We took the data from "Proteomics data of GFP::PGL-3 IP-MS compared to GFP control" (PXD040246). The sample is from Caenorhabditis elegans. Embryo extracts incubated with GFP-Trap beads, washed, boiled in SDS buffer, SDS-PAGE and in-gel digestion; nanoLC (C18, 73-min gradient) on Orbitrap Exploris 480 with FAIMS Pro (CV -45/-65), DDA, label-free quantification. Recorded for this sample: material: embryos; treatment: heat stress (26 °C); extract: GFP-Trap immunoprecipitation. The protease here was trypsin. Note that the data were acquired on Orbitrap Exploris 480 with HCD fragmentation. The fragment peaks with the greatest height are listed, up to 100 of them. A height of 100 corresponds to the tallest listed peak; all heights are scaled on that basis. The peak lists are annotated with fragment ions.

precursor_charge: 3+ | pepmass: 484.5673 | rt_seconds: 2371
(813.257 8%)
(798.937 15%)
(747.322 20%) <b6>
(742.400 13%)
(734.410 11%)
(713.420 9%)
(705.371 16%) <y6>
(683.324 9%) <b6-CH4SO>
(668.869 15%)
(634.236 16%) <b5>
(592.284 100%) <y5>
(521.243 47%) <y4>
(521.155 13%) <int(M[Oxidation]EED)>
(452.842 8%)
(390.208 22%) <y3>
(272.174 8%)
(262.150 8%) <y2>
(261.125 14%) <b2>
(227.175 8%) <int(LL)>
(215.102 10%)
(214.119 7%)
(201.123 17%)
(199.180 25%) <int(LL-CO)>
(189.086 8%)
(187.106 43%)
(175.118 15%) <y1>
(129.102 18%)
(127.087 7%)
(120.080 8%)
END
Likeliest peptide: LM[Oxidation]EEDLLAMQSR (prob. 99%)
Modified residues: oxidation on M2; Formula: C59H102N16O22S2; Calculated mass: 1450.6796 Da; Matched intensity: 60%; Bond coverage: 8 of 11; Measured neutral mass: 1450.680 Da; Residues whose order the peaks leave open: L1-M2, E3-D5